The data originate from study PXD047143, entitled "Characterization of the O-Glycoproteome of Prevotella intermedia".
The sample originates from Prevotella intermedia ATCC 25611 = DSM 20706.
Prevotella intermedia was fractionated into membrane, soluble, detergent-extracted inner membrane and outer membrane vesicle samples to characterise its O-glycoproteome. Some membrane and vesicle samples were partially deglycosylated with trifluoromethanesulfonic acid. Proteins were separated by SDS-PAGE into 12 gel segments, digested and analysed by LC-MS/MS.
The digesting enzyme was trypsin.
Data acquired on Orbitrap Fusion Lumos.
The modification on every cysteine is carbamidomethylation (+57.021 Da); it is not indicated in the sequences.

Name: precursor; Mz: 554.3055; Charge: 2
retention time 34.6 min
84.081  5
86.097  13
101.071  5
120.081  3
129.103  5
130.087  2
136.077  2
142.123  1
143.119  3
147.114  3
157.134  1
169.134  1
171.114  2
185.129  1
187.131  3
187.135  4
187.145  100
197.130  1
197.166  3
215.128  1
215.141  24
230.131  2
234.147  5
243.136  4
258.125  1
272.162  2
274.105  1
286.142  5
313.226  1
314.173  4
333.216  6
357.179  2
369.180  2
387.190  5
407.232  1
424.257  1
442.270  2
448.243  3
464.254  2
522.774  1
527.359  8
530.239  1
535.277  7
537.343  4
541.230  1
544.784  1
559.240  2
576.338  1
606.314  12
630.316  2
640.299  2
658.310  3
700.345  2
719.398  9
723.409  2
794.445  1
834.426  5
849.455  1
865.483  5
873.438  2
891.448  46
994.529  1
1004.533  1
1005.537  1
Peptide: IEAAFTNITK
Posterior probability: 0.99
Calculated monoisotopic mass: 1106.5972 Da
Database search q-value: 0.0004
Protein match: 7-cyano-7-deazaguanine synthase (queC, A0A3R8HMV7)
Location: 154-163
Taxon: Prevotella intermedia
Neutral mass: 1106.596 Da
Order taken from the database: T6-T9
Labelled peaks: 84.081 = K-17 immonium | 86.097 = L/I immonium | 120.081 = F immonium | 129.103 = y1-18 | 130.087 = y1-17 | 147.114 = y1 | 215.141 = a2 | 243.136 = b2 | 314.173 = b3 | 576.338 = y5 | 723.409 = y6 | 794.445 = y7 | 865.483 = y8 | 994.529 = y9
Looks chimeric with: TLGDLASDVSK/2 at m/z 553.29, with 234.147 = y2 | 272.162 = b3 | 333.216 = y3 | 387.190 = b4 | 448.243 = y4 | 535.277 = y5 | 606.314 = y6 | 719.398 = y7 | 834.426 = y8 | 891.448 = y9 | 1004.533 = y10